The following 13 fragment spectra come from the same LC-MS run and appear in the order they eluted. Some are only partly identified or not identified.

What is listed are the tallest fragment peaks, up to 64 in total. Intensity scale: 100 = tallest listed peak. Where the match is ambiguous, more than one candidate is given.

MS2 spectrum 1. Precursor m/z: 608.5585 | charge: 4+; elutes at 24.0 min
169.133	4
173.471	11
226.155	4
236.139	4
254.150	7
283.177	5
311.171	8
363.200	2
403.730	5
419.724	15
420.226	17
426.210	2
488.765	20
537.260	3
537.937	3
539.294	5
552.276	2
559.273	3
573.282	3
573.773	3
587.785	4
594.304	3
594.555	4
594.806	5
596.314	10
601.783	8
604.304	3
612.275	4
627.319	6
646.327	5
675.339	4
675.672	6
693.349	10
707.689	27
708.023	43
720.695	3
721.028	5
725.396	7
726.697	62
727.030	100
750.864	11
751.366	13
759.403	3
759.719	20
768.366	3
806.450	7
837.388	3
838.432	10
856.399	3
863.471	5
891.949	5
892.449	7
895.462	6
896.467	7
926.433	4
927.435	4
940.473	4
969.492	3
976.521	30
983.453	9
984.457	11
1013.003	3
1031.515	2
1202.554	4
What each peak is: 226.16 is a3; 236.14 is b3-H2O; 254.15 is b3; 283.18 is a4; 311.17 is b4; 403.73 is y8 2+; 488.77 is y10 2+; 539.29 is y5; 552.28 is b7; 594.30 is y26 4+; 594.56 is y26 4+ iso1; 594.81 is y26 4+ iso2; 596.31 is y6; 604.30 is precursor-NH3 4+; 627.32 is y20 3+; 646.33 is y21 3+; 675.34 is y22 3+; 675.67 is y22 3+ iso1; 693.35 is y15 2+; 707.69 is y23 3+; 708.02 is y23 3+ iso1; 720.70 is b25 3+; 721.03 is b25 3+ iso1; 726.70 is y24 3+; 727.03 is y24 3+ iso1; 750.86 is y16 2+; 751.37 is y16 2+ iso1; 759.72 is y25 3+; 806.45 is y8; 863.47 is y9; 891.95 is y19 2+; 892.45 is y19 2+ iso1; 940.47 is y20 2+; 976.52 is y10
Assignment: GPVGPSGPPGKDGASGHP[+15.9949]GPIGPP[+15.9949]GPR (moderate, 65%)

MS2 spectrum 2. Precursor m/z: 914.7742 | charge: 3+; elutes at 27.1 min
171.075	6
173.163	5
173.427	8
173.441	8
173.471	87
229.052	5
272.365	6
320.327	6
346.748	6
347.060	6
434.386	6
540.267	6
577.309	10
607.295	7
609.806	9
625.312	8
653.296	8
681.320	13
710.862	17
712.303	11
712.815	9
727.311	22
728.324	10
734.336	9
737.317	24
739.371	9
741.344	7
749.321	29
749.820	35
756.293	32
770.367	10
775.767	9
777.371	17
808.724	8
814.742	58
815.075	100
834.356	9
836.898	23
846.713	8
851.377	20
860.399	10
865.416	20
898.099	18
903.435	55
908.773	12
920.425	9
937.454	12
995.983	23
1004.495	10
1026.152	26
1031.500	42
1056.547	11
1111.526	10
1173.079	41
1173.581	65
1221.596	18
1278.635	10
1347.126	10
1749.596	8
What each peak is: 577.31 is y11 2+; 681.32 is b8; 710.86 is y14 2+; 734.34 is b9-H2O; 739.37 is y15 2+; 903.44 is y19 2+; 908.77 is precursor-H2O 3+; 920.43 is b11-NH3; 937.45 is b11; 995.98 is y21 2+; 1031.50 is y22 2+; 1056.55 is y10; 1173.08 is y25 2+; 1173.58 is y25 2+ iso1; 1221.60 is y26 2+; 1278.64 is y28 2+
Assignment: GEGGPP[+15.9949]GIAGQP[+15.9949]GGTGPP[+15.9949]GPP[+15.9949]GP[+15.9949]QGVKGER (very low, 30%)

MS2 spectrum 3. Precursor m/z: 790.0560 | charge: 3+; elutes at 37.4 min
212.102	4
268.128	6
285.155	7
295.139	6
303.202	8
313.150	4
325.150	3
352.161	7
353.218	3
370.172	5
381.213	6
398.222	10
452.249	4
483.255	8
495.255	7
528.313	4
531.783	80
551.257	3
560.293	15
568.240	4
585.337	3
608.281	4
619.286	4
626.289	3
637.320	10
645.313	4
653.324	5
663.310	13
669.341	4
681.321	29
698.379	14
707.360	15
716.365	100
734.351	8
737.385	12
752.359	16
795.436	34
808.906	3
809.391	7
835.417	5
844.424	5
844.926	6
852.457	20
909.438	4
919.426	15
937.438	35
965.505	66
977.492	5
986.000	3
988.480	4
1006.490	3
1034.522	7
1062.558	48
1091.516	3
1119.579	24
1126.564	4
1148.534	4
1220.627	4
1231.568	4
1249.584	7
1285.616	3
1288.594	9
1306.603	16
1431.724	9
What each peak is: 212.10 is int GGP; 268.13 is int GPP[+15.9949]; 285.16 is int QGV; 303.20 is y3; 313.15 is int PGGT; 325.15 is int GGPP[+15.9949]; 370.17 is int PGGTG; 381.21 is int PP[+15.9949]GI; 398.22 is y8 2+; 452.25 is int PP[+15.9949]GIA; 483.26 is y10 2+; 528.31 is y5; 531.78 is y11 2+; 560.29 is y12 2+; 568.24 is b7; 585.34 is y6; 653.32 is a8; 663.31 is b8-H2O; 681.32 is b8; 698.38 is y7; 707.36 is y16-H2O 2+; 716.37 is y16 2+; 734.35 is b9-H2O; 752.36 is b9; 795.44 is y8; 808.91 is y18 2+; 844.42 is y19 2+; 844.93 is y19 2+ iso1; 852.46 is y9; 909.44 is a11; 919.43 is b11-H2O; 937.44 is b11; 965.51 is y10; 977.49 is y22-NH3 2+; 986.00 is y22 2+; 1034.52 is y23 2+; 1062.56 is y11; 1091.52 is b13; 1119.58 is y12; 1148.53 is b14; 1220.63 is y13; 1231.57 is b15-H2O; 1249.58 is b15; 1288.59 is b16-H2O; 1306.60 is b16; 1431.72 is y16
Assignment: GEGGPP[+15.9949]GIAGQPGGTGPP[+15.9949]GPP[+15.9949]GPQGVK (moderate, 70%)

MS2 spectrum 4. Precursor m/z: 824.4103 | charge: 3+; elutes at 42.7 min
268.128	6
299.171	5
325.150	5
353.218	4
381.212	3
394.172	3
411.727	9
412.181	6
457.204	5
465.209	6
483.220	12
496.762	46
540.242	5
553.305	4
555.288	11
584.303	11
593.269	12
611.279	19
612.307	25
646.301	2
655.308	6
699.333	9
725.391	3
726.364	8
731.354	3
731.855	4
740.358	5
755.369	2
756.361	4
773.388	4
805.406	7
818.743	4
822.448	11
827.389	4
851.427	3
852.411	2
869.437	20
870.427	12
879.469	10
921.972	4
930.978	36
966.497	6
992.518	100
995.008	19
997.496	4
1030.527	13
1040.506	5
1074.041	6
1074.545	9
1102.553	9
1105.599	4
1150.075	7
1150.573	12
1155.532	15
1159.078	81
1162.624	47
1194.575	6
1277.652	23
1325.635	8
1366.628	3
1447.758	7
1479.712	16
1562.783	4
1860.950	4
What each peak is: -
Assignment: none found

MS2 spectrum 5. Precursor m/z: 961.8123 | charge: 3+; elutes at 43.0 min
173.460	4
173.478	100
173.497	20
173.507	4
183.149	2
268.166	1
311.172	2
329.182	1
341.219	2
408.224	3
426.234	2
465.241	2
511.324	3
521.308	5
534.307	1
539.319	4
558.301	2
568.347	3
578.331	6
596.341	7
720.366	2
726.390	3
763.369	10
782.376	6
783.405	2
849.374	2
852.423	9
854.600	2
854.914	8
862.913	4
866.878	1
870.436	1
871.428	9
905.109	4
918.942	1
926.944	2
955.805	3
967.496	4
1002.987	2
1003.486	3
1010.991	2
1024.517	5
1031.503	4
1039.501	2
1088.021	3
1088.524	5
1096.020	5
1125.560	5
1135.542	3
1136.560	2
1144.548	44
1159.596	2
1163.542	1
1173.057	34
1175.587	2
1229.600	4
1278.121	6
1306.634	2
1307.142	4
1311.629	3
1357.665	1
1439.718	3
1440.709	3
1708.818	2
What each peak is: 268.17 is int GPI; 311.17 is b4-H2O; 329.18 is b4; 408.22 is b5-H2O; 426.23 is b5; 511.32 is a6; 521.31 is b6-H2O; 539.32 is b6; 558.30 is y6; 568.35 is a7; 578.33 is b7-H2O; 596.34 is b7; 720.37 is y16 2+; 726.39 is y8; 783.41 is y9; 852.42 is y10-H2O; 862.91 is y19 2+; 870.44 is y10; 871.43 is b20-NH3 2+; 905.11 is y31 3+; 926.94 is y21 2+; 955.81 is precursor-H2O 3+; 967.50 is y11; 1010.99 is y23 2+; 1024.52 is y12; 1039.50 is y24 2+; 1096.02 is y25 2+; 1125.56 is y13; 1135.54 is y26-H2O 2+; 1144.55 is y26 2+; 1159.60 is b14; 1173.06 is y27 2+; 1229.60 is y28 2+; 1278.12 is y29 2+; 1306.63 is y30 2+; 1307.14 is y30 2+ iso1; 1311.63 is y15; 1439.72 is y16; 1440.71 is y16 iso1
Assignment: GLTGPIGPP[+15.9949]GPAGAP[+15.9949]GDKGETGPSGPAGPTGAR (low, 50%); or GLTGPIGPP[+15.9949]GP[+15.9949]AGAPGDKGETGPSGPAGPTGAR (very low, 15%); or GLTGPIGP[+15.9949]P[+15.9949]GPAGAPGDKGETGPSGPAGPTGAR (very low, 10%)
Too few site-determining ions to place the modification firmly.

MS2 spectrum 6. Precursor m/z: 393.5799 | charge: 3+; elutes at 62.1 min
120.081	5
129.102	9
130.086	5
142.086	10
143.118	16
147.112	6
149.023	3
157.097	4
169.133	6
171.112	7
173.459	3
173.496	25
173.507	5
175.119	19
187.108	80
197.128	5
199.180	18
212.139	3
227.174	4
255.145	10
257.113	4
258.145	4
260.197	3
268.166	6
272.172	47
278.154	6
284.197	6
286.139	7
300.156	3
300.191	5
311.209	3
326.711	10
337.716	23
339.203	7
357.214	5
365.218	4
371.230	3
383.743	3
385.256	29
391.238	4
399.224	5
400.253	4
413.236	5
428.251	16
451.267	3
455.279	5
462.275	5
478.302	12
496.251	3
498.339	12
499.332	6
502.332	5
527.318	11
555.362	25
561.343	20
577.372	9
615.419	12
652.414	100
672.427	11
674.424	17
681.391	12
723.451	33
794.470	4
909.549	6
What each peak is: 129.10 is a2; 143.12 is int GL-CO; 157.10 is b2; 171.11 is int GL; 175.12 is y1; 199.18 is int II-CO; 227.17 is int II; 255.15 is y2-NH3; 258.15 is int K[+58.0055]A; 268.17 is int PGI; 272.17 is y2; 284.20 is int GII; 300.19 is int LK[+58.0055]; 326.71 is y6 2+; 339.20 is int APGI; 357.21 is int GLK[+58.0055]; 371.23 is int LK[+58.0055]A; 385.26 is y3; 428.25 is int GLK[+58.0055]A; 455.28 is y8 2+; 478.30 is int PGIIP; 498.34 is y4; 527.32 is b5; 555.36 is y5; 652.41 is y6; 681.39 is b7; 723.45 is y7; 794.47 is b8; 909.55 is y8
Assignment: VGLK[+58.0055]APGIIPR (moderate, 75%)

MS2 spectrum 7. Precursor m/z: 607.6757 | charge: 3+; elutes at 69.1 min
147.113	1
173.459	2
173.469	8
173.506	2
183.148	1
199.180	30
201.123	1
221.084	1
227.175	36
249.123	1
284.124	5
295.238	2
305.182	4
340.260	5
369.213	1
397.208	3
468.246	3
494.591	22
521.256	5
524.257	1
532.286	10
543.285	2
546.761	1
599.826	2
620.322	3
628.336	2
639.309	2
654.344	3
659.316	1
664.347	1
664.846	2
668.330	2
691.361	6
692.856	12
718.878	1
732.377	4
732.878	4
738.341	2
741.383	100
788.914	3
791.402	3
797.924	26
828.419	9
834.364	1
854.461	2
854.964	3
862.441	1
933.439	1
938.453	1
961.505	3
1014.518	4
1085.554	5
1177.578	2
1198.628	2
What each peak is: 147.11 is y1; 199.18 is a2; 227.18 is b2; 284.12 is int PGE; 305.18 is y3; 340.26 is b3; 397.21 is int LPGE; 468.25 is int PGELA; 494.59 is y14 3+; 521.26 is y5; 532.29 is y15 3+; 543.29 is y10 2+; 599.83 is y11 2+; 620.32 is y6; 654.34 is int PGELAK[+58.0055]; 664.35 is y12 2+; 664.85 is y12 2+ iso1; 691.36 is y7; 692.86 is y13 2+; 732.38 is y14-H2O 2+; 732.88 is y14-H2O 2+ iso1; 741.38 is y14 2+; 788.91 is y15-H2O 2+; 797.92 is y15 2+; 828.42 is y8; 854.46 is y16 2+; 854.96 is y16 2+ iso1; 1014.52 is y9; 1085.55 is y10; 1198.63 is y11
Assignment: LLLPGELAK[+58.0055]HAVSEGTK (moderate, 75%)

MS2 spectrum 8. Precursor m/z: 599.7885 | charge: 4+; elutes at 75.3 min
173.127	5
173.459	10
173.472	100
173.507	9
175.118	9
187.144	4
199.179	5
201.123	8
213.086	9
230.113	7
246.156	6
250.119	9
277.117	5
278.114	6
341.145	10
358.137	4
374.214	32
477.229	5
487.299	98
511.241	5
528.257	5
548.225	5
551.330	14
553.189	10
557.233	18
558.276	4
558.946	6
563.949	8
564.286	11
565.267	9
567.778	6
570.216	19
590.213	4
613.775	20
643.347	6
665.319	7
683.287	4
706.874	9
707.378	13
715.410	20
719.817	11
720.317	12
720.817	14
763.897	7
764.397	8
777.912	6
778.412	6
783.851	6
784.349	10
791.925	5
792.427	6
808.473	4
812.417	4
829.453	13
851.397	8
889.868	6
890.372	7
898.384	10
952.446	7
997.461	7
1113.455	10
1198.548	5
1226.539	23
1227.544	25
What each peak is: 175.12 is y1; 213.09 is int PD; 246.16 is y2; 250.12 is a2; 278.11 is b2; 341.15 is int PDQ; 358.14 is int DQN; 374.21 is y3; 487.30 is y4; 528.26 is b4; 548.23 is b8-H2O 2+; 557.23 is b8 2+; 570.22 is int PDQND; 613.78 is b9 2+; 665.32 is b5; 715.41 is y6; 719.82 is b11 2+; 720.32 is b11 2+ iso1; 720.82 is b11 2+ iso2; 783.85 is b12 2+; 784.35 is b12 2+ iso1; 812.42 is y7-NH3; 829.45 is y7; 851.40 is b6; 889.87 is b14-NH3 2+; 890.37 is b14-NH3 2+ iso1; 898.38 is b14 2+; 952.45 is b7; 1113.46 is b8; 1198.55 is a9; 1226.54 is b9; 1227.54 is b9 iso1
Assignment: NYLHHWTC[+58.0055]LPDQNDIIQAR isolated at M+1 (very high, 99%)
Modified residues: carboxymethylation on C8
Chemical formula: C105H155N31O32S
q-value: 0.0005
Order not fixed by the main ion series: N1-Y2, L3-H4, P10-D11

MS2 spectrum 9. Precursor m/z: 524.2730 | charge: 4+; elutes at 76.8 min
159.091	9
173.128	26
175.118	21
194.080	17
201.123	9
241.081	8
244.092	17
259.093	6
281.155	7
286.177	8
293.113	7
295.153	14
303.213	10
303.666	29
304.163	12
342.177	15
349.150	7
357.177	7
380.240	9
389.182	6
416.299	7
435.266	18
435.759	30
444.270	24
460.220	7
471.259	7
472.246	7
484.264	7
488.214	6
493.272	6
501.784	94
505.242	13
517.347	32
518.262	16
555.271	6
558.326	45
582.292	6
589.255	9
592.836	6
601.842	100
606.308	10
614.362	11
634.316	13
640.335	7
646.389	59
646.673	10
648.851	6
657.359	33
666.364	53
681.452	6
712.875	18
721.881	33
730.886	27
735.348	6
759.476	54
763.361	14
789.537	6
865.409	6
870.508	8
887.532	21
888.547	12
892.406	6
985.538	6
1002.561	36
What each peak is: 173.13 is int SL-CO; 175.12 is y1; 201.12 is int SL; 241.08 is int EE-H2O; 244.09 is int DQ; 259.09 is int EE; 286.18 is b2; 293.11 is int YE; 303.21 is y2; 349.15 is int NAY; 357.18 is int LDQ; 380.24 is y6 2+; 416.30 is y3; 435.27 is y7-H2O 2+; 435.76 is y7-NH3 2+; 444.27 is y7 2+; 471.26 is b4; 493.27 is y8-NH3 2+; 501.78 is y8 2+; 517.35 is y4; 558.33 is y9 2+; 592.84 is y10-H2O 2+; 601.84 is y10 2+; 634.32 is b5; 646.39 is y5; 657.36 is y11-H2O 2+; 666.36 is y11 2+; 721.88 is y12-H2O 2+; 730.89 is y12 2+; 759.48 is y6; 763.36 is b6; 870.51 is y7-NH3; 887.53 is y7; 892.41 is b7; 985.54 is y8-NH3; 1002.56 is y8
Assignment: VK[+58.0055]NAYEESLDQLETLKR (moderate, 75%)

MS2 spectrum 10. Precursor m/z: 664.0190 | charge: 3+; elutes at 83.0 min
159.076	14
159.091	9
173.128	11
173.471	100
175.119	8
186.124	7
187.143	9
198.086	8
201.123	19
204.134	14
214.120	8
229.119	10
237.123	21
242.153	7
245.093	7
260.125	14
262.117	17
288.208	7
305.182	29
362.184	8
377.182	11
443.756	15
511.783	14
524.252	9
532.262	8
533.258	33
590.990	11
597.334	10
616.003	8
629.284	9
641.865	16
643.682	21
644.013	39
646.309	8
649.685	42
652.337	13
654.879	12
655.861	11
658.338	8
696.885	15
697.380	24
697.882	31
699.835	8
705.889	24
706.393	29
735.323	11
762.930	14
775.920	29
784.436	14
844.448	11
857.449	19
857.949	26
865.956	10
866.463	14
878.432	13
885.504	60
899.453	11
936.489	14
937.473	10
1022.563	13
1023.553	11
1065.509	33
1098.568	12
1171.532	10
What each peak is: 159.08 is b2; 186.12 is y2-H2O; 201.12 is y4-NH3 2+; 204.13 is y2; 260.13 is b3; 305.18 is y3; 511.78 is y9 2+; 641.87 is y11 2+; 658.34 is precursor-NH3 3+; 696.89 is y12-H2O 2+; 697.38 is y12-NH3 2+; 697.88 is y12-NH3 2+ iso1; 705.89 is y12 2+; 706.39 is y12 2+ iso1; 775.92 is y13-NH3 2+; 784.44 is y13 2+; 857.45 is y14-NH3 2+; 857.95 is y14-NH3 2+ iso1; 865.96 is y14 2+; 866.46 is y14 2+ iso1; 885.50 is y8; 936.49 is y16-NH3 2+; 1022.56 is y9
Assignment: TGTYR[+0.9840]QLFHPEQLITGK (high, 85%); or TGTYRQ[+0.9840]LFHPEQLITGK (very low, 10%)
Too few site-determining ions to place the modification firmly.
Modified residues: citrullination on R5
Chemical formula: C90H140N24O27
Mass error: +1.6 ppm
Order not fixed by the main ion series: T1-G2, L7-F8, P10-I14, G16-K17

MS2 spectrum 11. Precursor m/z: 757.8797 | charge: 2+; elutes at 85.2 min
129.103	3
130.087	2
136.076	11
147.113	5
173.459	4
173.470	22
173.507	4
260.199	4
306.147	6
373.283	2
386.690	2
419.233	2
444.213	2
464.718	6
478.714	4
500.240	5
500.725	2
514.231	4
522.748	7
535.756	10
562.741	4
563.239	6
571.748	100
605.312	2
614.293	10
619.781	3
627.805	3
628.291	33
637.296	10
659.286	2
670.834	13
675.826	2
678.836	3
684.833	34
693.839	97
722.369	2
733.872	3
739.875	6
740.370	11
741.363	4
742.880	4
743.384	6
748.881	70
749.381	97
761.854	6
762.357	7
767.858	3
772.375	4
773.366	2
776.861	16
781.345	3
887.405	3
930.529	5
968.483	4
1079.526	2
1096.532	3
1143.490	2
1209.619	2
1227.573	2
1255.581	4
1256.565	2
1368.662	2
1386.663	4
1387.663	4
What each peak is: 129.10 is y1-H2O; 130.09 is y1-NH3; 136.08 is imm Y; 147.11 is y1; 260.20 is y2; 306.15 is b3; 373.28 is y3; 419.23 is b4; 605.31 is y11 2+; 722.37 is y13 2+; 748.88 is precursor-H2O 2+; 749.38 is precursor-NH3 2+; 781.35 is y7-NH3; 968.48 is y9; 1079.53 is y10-NH3; 1096.53 is y10; 1209.62 is y11; 1227.57 is a12; 1255.58 is b12; 1368.66 is b13
Assignment: AAYLQGLNSADLLK and a calcium ion in place of two protons (+37.947 Da), position not fixed by the fragments (moderate, 75%)

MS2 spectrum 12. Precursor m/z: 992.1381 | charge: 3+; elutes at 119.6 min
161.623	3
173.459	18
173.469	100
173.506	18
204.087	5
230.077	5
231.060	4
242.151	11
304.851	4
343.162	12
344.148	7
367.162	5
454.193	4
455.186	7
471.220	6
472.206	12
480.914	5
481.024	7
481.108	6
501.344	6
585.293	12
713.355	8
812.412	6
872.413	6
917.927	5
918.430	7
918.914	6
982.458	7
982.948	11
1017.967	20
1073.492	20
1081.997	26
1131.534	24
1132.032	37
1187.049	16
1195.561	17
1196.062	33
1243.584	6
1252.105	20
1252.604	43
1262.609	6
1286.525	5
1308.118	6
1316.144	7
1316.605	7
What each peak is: 231.06 is b2; 344.15 is b3; 454.19 is b4-H2O; 455.19 is b4-NH3; 472.21 is b4; 501.34 is y4; 585.29 is b5; 713.36 is b6; 812.41 is b7; 917.93 is y16 2+; 918.43 is y16 2+ iso1; 982.46 is y17 2+; 1017.97 is y18 2+; 1073.49 is y19-NH3 2+; 1082.00 is y19 2+; 1131.53 is y20 2+; 1132.03 is y20 2+ iso1; 1187.05 is y21-NH3 2+; 1195.56 is y21 2+; 1196.06 is y21 2+ iso1; 1243.58 is y22-NH3 2+; 1252.11 is y22 2+; 1252.60 is y22 2+ iso1; 1262.61 is y10; 1316.14 is y23 2+
Assignment: N[+0.9840]DLQLQVQAEADSLADAEERC[+58.0055]DQLIK (low, 55%); or NDLQ[+0.9840]LQVQAEADSLADAEERC[+58.0055]DQLIK (very low, 30%)
Too few site-determining ions to place the modification firmly.

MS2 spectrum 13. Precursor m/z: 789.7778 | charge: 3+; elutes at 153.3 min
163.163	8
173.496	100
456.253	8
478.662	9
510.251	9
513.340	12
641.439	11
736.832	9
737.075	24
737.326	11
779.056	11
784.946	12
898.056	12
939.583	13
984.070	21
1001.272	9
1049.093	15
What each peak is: 513.34 is y5; 641.44 is y6; 784.95 is y14 2+; 898.06 is y16 2+; 939.58 is y9; 984.07 is y18 2+
Assignment: TGLEN[+0.9840]GILLC[+58.0055]ELLNAIKPGLVK (high, 85%)
Modified residues: deamidation on N5 and carboxymethylation on C10
Chemical formula: C106H183N25O33S
Mass error: -0.6 ppm
Order not fixed by the main ion series: T1-E4, N5-G6, L9-L13, N14-I16, P18-K22

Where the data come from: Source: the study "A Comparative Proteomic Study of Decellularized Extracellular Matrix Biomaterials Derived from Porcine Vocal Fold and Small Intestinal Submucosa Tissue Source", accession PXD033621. The sample was obtained from Sus scrofa. The proteins were cleaved with trypsin. What were the spectra measured on? Orbitrap Fusion.